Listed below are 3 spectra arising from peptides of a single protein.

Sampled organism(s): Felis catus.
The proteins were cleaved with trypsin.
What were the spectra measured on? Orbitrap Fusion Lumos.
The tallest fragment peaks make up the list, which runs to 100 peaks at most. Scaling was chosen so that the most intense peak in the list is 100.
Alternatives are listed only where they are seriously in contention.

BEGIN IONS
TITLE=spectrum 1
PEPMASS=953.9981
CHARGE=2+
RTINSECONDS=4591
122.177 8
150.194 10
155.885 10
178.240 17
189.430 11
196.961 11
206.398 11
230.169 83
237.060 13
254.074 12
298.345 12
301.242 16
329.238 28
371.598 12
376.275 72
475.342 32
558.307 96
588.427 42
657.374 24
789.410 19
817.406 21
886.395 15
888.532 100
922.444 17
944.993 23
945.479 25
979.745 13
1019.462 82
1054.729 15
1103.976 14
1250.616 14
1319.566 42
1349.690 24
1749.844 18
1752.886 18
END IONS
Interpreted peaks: {"y1": 376.275, "y2": 475.342, "y3": 588.427, "y6": 888.532, "y9": 1250.616, "y10": 1349.690, "b1": 329.238, "b3": 558.307, "b4": 657.374, "b5": 817.406, "b7": 1019.462, "b10": 1319.566, "a1": 301.242, "a5": 789.410, "precursor-H2O^2": 944.993, "precursor-NH3^2": 945.479, "tag ion": 230.169}
Call: (+229.16)-VNDVC(+57.02)SN(+0.98)GQDLVK(+229.16) (very high)

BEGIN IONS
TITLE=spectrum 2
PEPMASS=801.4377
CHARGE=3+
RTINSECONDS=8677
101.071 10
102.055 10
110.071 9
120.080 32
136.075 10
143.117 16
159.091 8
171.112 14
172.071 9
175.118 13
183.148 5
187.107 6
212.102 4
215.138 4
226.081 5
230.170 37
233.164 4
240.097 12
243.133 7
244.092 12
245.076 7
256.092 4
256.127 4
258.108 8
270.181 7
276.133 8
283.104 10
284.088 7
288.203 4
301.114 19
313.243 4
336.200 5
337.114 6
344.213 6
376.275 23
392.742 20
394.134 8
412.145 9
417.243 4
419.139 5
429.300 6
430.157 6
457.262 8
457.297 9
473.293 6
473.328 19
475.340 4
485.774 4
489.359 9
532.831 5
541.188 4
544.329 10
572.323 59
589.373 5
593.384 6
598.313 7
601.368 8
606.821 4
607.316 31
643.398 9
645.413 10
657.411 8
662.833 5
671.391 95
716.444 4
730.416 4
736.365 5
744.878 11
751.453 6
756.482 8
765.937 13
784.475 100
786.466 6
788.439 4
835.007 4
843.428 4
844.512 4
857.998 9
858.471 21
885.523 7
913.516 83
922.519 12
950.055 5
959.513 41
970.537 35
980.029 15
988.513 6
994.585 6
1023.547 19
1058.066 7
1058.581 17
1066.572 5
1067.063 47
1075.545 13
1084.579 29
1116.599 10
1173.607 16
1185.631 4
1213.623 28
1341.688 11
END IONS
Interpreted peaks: {"y1": 175.118, "y3": 417.243, "y5": 601.368, "y8": 858.471, "y9": 959.513, "y10": 1058.581, "y11": 1173.607, "y12^2": 765.937, "y14^2": 857.998, "y15^2": 922.519, "y16^2": 980.029, "y17^2": 1023.547, "y18^2": 1067.063, "y19^2": 1116.599, "b2": 171.112, "b3": 270.181, "y15-H2O^2": 913.516, "y18-H2O^2": 1058.066, "a2": 143.117, "int. GAE-H2O": 240.097, "int. GAE": 258.108, "int. SSDE": 419.139, "int. AK(+229.16)D": 544.329, "int. AK(+229.16)DV": 643.398, "int. LAK(+229.16)D": 657.411, "immonium E": 102.055, "tag ion": 230.170}
Call: GLVSSDELAK(+229.16)DVTGAEALLER (very high)

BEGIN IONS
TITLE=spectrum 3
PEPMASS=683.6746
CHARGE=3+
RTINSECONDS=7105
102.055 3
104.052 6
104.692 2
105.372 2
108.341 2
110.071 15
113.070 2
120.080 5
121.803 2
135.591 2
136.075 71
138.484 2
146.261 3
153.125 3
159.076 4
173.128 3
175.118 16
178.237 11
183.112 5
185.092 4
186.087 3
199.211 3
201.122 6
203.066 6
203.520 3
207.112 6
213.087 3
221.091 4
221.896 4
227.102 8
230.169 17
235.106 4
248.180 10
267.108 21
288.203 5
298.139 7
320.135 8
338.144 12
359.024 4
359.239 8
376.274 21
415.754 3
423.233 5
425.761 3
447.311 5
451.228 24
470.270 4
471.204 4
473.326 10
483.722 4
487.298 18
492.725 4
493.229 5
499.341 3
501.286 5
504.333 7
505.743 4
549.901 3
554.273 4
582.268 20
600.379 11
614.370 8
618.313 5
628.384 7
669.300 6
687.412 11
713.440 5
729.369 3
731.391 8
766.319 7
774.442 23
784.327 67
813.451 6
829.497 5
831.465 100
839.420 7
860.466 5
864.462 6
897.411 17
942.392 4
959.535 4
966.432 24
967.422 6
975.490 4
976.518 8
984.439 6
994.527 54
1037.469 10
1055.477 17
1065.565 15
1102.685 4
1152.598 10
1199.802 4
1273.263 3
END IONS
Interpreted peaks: {"y1": 175.118, "y2": 288.203, "y3": 359.239, "y4": 487.298, "y5": 600.379, "y6": 687.412, "y7": 774.442, "y8": 831.465, "y9": 994.527, "y10": 1065.565, "y11": 1152.598, "b2": 267.108, "b3": 338.144, "b4": 451.228, "b5": 582.268, "b6": 669.300, "b7": 784.327, "b8": 897.411, "b9": 984.439, "b9^2": 492.725, "b10": 1055.477, "y4-NH3": 470.270, "y8-H2O": 813.451, "y9-H2O": 976.518, "b3-H2O": 320.135, "b7-H2O": 766.319, "b9-H2O": 966.432, "b9-H2O^2": 483.722, "b10-H2O": 1037.469, "a4": 423.233, "a5": 554.273, "int. SA": 159.076, "int. LS-CO": 173.128, "int. LS-H2O": 183.112, "int. LS": 201.122, "int. SD": 203.066, "int. AY-CO": 207.112, "int. YG": 221.091, "int. AY": 235.106, "immonium E": 102.055, "immonium M": 104.052, "immonium H": 110.071, "immonium Y": 136.075, "b9^2 isotope": 493.229}
Call: HEALMSDLSAYGSSIQALR (very high)

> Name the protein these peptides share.
Spectrin alpha, non-erythrocytic 1 (SPTAN1, A0ABI8AFI9).